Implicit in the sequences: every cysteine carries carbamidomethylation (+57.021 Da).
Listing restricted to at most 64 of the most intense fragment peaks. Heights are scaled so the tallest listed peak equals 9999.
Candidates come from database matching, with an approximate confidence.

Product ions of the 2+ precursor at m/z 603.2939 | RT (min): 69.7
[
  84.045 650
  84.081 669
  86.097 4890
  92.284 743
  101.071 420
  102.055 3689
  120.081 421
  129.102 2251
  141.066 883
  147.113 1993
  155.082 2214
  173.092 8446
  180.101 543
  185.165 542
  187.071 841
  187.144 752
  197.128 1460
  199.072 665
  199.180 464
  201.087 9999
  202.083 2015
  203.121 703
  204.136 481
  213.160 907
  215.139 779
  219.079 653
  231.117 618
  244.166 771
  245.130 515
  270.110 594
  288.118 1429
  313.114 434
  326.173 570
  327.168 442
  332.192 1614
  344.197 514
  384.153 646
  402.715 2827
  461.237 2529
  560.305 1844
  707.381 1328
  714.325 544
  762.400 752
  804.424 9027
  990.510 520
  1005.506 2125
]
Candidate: AESNPFVENAK
Conf.: very strong, 99%
Molecular formula: C52H80N14O19
Calculated mass: 1204.5724 Da
Precursor error: +0.7 ppm
Explained intensity: 71%
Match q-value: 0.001
Source protein: acetylglutamate kinase (THAPSDRAFT_21978, B8BW88)
Neutral mass: 1204.573 Da
Termini: one end was not made by the enzyme
Stretches of unproven order: A1-E2, N9-A10
Peak assignments: imm E-H2O 84.045, imm K-NH3 84.081, imm E 102.055, imm F 120.081, y1-H2O 129.102, y1 147.113, a2 173.092, b2 201.087, SN internal 202.083, PF internal 245.130, b3-H2O 270.110, b3 288.118, y3 332.192, PFV internal 344.197, b4-H2O 384.153, y7²⁺ 402.715, y4 461.237, y5 560.305, y6 707.381, y7 804.424, y9 1005.506

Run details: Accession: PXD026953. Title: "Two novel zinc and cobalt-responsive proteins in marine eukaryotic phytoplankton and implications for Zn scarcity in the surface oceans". Experimental condition: organism: Thalassiosira pseudonana; strain: CCMP1335; material: whole cells; treatment: zinc added (no cobalt); time: log phase; medium: EDTA-buffered trace metal seawater medium. Proteolysis: trypsin. Instrument = Q Exactive.